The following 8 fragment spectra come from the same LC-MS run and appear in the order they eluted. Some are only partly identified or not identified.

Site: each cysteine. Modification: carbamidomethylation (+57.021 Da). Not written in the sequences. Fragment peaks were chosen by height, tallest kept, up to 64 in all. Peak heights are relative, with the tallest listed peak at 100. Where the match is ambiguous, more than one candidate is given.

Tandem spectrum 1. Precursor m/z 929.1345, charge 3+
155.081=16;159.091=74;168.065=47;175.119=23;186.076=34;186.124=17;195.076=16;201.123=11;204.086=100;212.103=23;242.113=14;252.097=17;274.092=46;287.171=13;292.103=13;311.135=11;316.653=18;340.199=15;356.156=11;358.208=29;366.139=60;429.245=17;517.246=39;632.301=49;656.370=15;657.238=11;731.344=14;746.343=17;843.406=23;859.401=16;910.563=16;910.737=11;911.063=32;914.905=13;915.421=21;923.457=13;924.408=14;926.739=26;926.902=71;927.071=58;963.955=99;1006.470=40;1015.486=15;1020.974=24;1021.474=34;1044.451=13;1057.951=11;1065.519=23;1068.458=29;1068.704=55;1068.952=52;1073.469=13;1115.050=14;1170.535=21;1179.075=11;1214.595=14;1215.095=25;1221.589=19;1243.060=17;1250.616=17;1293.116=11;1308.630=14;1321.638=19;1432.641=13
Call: TGKAAQVTIQSSGTFSSKFQVDNNNR 0.90
Share of listed intensity explained: 21% | Order not fixed by the main ion series: T1-K3, T8-F15, S17-K18, V21-D22
Peaks accounted for:
175.119  y(1)
287.171  b(3)
340.199  b(4)-H2O
358.208  b(4)
429.245  b(5)
517.246  y(4)
656.370  b(7)
731.344  y(6)
859.401  y(7)
923.457  prec-NH3+++
1006.470  y(8)
1065.519  y(19)++
1115.050  y(20)++
1179.075  y(21)++
1214.595  y(22)++
1215.095  y(22)++ 13C
1221.589  y(10)
1308.630  y(11)

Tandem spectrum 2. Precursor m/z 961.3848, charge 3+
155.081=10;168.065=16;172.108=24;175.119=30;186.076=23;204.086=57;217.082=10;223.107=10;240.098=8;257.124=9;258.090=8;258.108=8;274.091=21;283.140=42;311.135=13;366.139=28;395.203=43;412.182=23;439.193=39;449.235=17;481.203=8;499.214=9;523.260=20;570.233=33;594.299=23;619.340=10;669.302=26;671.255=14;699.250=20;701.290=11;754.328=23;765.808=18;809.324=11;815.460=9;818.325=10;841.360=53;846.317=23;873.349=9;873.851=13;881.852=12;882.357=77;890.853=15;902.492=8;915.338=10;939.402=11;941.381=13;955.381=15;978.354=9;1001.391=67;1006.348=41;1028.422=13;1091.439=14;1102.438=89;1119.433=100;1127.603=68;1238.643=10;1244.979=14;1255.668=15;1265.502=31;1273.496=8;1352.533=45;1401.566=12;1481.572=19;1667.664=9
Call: TDGCQHFCLPGQESYTCSCAQGYR 0.99
Share of listed intensity explained: 67% | Order not fixed by the main ion series: T1-D2, G3-H6, P10-G11, G22-Y23
Peaks accounted for:
155.081  int. PG
175.119  y(1)
217.082  b(2)
240.098  int. QE-H2O
257.124  int. AQG
258.108  int. QE
283.140  int. PGQ
395.203  y(3)
412.182  y(7)-H2O++
499.214  int. PGQES
523.260  y(4)
594.299  y(5)
671.255  a(6)
699.250  b(6)
701.290  b(12)++
754.328  y(6)
765.808  b(13)++
809.324  b(14)++
818.325  a(7)
841.360  y(7)
846.317  b(7)
873.349  y(15)-H2O++
873.851  y(15)-NH3++
881.852  b(15)-H2O++
882.357  y(15)++
890.853  b(15)++
941.381  b(16)++
955.381  prec-H2O+++
978.354  a(8)
1001.391  y(8)
1006.348  b(8)
1091.439  a(9)
1102.438  y(9)
1119.433  b(9)
1265.502  y(10)
1273.496  b(11)
1352.533  y(11)
1401.566  b(12)
1481.572  y(12)

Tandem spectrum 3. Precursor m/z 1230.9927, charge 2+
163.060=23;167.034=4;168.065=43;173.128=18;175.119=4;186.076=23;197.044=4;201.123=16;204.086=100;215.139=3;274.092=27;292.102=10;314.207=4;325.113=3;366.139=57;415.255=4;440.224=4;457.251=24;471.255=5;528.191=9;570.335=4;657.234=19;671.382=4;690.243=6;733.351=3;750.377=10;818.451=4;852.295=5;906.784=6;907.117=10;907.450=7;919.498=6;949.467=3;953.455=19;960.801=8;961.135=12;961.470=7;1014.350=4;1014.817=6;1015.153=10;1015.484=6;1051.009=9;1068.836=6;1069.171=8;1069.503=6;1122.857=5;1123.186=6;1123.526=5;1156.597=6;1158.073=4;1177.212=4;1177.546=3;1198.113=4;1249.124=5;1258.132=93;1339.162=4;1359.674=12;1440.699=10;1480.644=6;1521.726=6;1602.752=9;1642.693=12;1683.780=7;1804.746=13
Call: not identified

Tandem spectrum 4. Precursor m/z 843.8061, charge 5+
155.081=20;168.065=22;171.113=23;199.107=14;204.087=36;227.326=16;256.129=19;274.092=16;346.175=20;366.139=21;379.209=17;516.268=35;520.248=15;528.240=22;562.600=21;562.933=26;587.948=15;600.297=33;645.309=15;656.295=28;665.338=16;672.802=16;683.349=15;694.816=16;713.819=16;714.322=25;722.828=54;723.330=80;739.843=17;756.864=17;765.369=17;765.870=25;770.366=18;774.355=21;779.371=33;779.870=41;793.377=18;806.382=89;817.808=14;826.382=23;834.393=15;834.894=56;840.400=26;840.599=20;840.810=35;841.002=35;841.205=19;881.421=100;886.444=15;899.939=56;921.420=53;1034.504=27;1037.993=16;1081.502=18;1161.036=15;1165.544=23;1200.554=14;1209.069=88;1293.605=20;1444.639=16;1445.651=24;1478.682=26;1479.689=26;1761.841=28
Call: TPFVTHPGYDTGNGIQLPGTSGQQPSVGQQMIFEEHGFR 0.90
Share of listed intensity explained: 69% | Order not fixed by the main ion series: T1-P2, V4-H6, P7-G14, Q16-L17, P18-T20, G22-Q24, P25-V27, G28-Q29, G37-R39
Peaks accounted for:
155.081  int. PG
171.113  a(2)
199.107  b(2)
256.129  int. PGT
346.175  b(3)
379.209  y(3)
516.268  y(4)
528.240  int. PGTSGQ
587.948  y(15)+++
645.309  y(5)
665.338  b(6)-H2O
683.349  b(6)
713.819  b(14)-H2O++
714.322  b(14)-H2O++ 13C
722.828  b(14)++
723.330  b(14)++ 13C
739.843  y(12)++
770.366  b(15)-H2O++
774.355  y(6)
779.371  b(15)++
779.870  b(15)++ 13C
806.382  y(22)+++
834.393  b(16)-H2O++
840.400  prec-NH3^5
840.599  prec-NH3^5 13C
881.421  y(15)++
899.939  b(17)++
921.420  y(7)
1034.504  y(8)
1037.993  y(18)++
1081.502  y(19)++
1165.544  y(9)
1200.554  y(22)-NH3++
1209.069  y(22)++
1293.605  y(10)
1444.639  b(14)
1445.651  b(14) 13C
1478.682  y(12)
1479.689  y(12) 13C
1761.841  y(15)

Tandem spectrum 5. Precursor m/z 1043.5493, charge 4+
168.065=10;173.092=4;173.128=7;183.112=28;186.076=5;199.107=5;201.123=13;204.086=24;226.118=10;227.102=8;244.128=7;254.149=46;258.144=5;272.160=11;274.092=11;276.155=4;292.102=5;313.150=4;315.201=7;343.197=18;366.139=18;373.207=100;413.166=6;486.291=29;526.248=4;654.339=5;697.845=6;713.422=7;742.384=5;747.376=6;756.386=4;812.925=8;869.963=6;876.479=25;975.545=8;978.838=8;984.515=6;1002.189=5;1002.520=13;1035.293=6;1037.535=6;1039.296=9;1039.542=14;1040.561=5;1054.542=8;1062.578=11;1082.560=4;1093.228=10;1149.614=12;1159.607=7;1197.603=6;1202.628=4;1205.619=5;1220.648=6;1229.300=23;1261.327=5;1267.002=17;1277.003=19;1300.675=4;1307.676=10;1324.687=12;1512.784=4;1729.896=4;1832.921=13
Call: VTAAPQSVCALRAVDQSVLLMKPDAELSASSVYNLLPEK 0.90
Share of listed intensity explained: 73% | Order not fixed by the main ion series: V1-T2, P5-V18, M21-K22, P23-L27, N34-L35, E38-K39
Peaks accounted for:
173.092  int. TA
173.128  a(2)
183.112  b(2)-H2O
199.107  int. PE-CO
201.123  b(2)
226.118  int. PQ
227.102  int. PE
244.128  int. TAA
254.149  b(3)-H2O
258.144  y(2)-H2O
272.160  b(3)
276.155  y(2)
313.150  int. PQS
315.201  a(4)
343.197  b(4)
373.207  y(3)
413.166  int. PDAE
486.291  y(4)
526.248  int. PDAEL
654.339  y(12)++
713.422  y(6)
876.479  y(7)
975.545  y(8)
984.515  b(28)+++
1037.535  y(19)-H2O++
1039.296  prec-NH3++++
1039.542  prec-NH3++++ 13C
1040.561  b(20)++
1062.578  y(9)
1149.614  y(10)
1159.607  y(21)++
1202.628  y(11)-H2O
1220.648  y(11)
1229.300  b(35)+++
1267.002  b(36)+++
1277.003  y(35)+++
1300.675  y(36)+++
1307.676  y(12)
1729.896  b(33)++
1832.921  y(17)

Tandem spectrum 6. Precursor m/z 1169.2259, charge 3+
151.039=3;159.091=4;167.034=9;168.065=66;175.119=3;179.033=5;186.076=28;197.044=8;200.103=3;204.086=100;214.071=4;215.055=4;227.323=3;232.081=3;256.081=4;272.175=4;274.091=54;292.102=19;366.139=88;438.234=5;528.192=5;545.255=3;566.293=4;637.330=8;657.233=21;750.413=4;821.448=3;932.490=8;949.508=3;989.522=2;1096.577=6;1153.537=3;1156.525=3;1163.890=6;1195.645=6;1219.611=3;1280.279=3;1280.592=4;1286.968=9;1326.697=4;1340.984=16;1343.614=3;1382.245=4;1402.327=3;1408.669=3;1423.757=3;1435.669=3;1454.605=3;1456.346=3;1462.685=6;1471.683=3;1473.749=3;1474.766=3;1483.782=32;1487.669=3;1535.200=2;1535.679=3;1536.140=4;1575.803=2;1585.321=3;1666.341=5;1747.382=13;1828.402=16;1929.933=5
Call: WLNEQRYYGGGYGSTQATFMVFQALAQYQK 0.90
Share of listed intensity explained: 10% | Order not fixed by the main ion series: W1-Y8, G9-Y12, G13-T18, Y28-K30
Peaks accounted for:
159.091  Imm-W
272.175  a(2)
438.234  y(3)
566.293  y(4)
637.330  y(5)
750.413  y(6)
821.448  y(7)
932.490  y(8)-NH3
949.508  y(8)
1096.577  y(9)
1153.537  b(8)
1195.645  y(10)
1326.697  y(11)
1473.749  y(12)
1487.669  b(12)

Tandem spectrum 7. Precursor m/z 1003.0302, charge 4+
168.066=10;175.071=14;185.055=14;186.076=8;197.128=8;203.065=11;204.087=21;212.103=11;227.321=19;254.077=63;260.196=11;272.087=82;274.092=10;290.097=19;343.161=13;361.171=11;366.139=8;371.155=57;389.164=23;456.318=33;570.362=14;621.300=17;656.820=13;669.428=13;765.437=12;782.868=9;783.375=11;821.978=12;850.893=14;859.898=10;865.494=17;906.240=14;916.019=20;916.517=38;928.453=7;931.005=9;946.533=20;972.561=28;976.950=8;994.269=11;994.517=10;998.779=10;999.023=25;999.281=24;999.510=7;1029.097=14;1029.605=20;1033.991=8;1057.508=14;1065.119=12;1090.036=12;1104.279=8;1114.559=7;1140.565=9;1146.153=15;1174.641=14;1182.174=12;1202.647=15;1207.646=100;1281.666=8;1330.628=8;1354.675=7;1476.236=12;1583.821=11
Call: DSSVPNTGTARMVETTAYALLTSLNLKDINYVNPVIK 0.90
Share of listed intensity explained: 67% | Order not fixed by the main ion series: D1-S2, P5-A17, Y18-A19, N25-K27, D28-I29, N30-Y31, P34-V35, I36-K37
Peaks accounted for:
175.071  a(2)
185.055  b(2)-H2O
197.128  int. VP
203.065  b(2)
212.103  int. PN
260.196  y(2)
272.087  b(3)-H2O
290.097  b(3)
343.161  int. DIN
361.171  a(4)
371.155  b(4)-H2O
389.164  b(4)
456.318  y(4)
570.362  y(5)
669.428  y(6)
765.437  y(13)++
821.978  y(14)++
850.893  b(17)-H2O++
859.898  b(17)++
865.494  y(15)++
916.019  y(16)++
916.517  y(16)++ 13C
946.533  y(8)
972.561  y(17)++
976.950  b(19)++
998.779  prec-NH3++++
999.023  prec-NH3++++ 13C
999.281  prec-NH3++++ 13C2
1029.097  y(18)++
1029.605  y(18)++ 13C
1090.036  b(21)++
1140.565  b(22)++
1146.153  y(20)++
1174.641  y(10)
1207.646  y(33)+++

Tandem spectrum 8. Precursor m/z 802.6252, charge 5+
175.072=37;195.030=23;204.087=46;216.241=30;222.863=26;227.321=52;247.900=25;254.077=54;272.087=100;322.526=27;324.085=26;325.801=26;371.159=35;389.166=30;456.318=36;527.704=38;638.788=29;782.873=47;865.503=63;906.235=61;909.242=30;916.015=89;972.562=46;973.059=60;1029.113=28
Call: DSSVPNTGTARMVETTAYALLTSLNLKDINYVNPVIK 0.60; alternatively none of these 0.40
Peaks accounted for:
175.072  a(2)
272.087  b(3)-H2O
371.159  b(4)-H2O
389.166  b(4)
456.318  y(4)
865.503  y(15)++
916.015  y(16)++
972.562  y(17)++
973.059  y(17)++ 13C
1029.113  y(18)++

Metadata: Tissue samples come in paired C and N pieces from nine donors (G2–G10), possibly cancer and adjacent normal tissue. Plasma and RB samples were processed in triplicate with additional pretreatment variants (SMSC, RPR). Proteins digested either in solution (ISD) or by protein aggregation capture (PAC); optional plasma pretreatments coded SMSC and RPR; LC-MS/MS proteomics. Experimental condition: material: plasma. Proteins were proteolysed with trypsin. Method used for fragmentation: HCD.